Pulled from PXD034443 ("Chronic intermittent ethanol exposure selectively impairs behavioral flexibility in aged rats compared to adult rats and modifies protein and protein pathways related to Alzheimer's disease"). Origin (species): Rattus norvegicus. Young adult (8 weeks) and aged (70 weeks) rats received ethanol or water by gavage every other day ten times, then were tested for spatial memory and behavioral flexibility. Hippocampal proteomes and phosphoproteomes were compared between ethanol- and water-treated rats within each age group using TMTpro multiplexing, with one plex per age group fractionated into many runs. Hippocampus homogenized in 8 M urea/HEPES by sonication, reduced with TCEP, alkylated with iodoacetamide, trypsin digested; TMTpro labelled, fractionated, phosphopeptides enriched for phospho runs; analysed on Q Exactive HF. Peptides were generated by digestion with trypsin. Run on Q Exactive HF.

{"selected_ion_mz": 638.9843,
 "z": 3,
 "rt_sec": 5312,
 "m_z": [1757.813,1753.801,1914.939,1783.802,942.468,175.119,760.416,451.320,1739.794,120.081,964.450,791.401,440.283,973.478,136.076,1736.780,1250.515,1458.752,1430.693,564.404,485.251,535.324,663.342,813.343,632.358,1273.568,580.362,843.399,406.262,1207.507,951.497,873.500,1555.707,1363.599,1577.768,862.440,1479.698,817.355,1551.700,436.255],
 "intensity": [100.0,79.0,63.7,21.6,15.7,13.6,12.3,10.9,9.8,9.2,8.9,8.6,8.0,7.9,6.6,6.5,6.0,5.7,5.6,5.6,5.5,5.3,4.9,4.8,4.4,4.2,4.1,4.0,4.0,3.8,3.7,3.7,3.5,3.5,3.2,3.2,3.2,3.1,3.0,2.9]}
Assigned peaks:
175.12 y1 +R
485.25 y3 +FY
843.40 y7
942.47 y8 +V
1479.70 y13
436.26 b1 +[+304.2071]-M
535.32 b2 +V
973.48 b6
1430.69 b11
1577.77 b12 +F
1250.52 y11-17
1363.60 y12-17
1914.94 parent
120.08 imm. F
136.08 imm. Y
First choice: [+304.2071]-MVIGMDVAASEFYR and a sodium ion in place of a proton (+21.982 Da), position not fixed by the fragments, 90%
Species: Rattus norvegicus; Observed mass: 1913.931 Da